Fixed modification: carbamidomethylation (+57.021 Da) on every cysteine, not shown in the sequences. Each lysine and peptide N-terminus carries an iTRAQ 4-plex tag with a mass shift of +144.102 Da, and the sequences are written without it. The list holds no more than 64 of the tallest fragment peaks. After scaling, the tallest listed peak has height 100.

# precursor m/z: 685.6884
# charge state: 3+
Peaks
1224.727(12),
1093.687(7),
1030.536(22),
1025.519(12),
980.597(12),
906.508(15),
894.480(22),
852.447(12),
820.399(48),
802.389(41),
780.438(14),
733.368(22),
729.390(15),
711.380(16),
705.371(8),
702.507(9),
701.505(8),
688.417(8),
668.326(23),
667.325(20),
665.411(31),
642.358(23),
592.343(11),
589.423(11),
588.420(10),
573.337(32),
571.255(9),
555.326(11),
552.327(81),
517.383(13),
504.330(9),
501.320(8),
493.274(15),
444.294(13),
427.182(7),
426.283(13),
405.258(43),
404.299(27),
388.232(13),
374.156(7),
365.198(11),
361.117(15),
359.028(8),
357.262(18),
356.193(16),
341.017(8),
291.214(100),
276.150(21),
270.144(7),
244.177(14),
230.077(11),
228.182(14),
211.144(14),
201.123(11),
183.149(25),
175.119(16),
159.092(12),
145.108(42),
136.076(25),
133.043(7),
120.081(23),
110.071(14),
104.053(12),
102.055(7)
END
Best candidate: VLSECSPLMNDIFNK
ID confidence: confident
Modified residues: only the fixed ones; Calculated monoisotopic mass: 2054.0420 Da; Bonds covered: 13 of 14; Taxon: Mus musculus; Order not fixed by the main ion series: P7-L8
Identified fragments: 102.055 imm. E, 104.053 imm. M, 120.081 imm. F, 133.043 imm. C(cam), 145.108 tag ion, 183.149 PL-CO internal, 201.123 LS internal, 211.144 PL internal, 230.077 ND internal, 244.177 b1, 291.214 y1, 357.262 b2, 361.117 MND internal, 388.232 y2-NH3, 405.258 y2, 426.283 b3-H2O, 444.294 b3, 552.327 y3, 555.326 b4-H2O, 571.255 PLMND internal, 573.337 b4, 665.411 y4, 705.371 a5, 733.368 b5, 780.438 y5, 802.389 b6-H2O, 820.399 b6, 894.480 y6, 1025.519 y7, 1030.536 b8

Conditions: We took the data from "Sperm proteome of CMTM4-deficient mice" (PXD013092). Biological source: Mus musculus. Sample conditions: material: sperm; itraq mix: Cmtm4 knockout and wild type. Digest: trypsin. Tandem mass spectra were obtained on Q Exactive.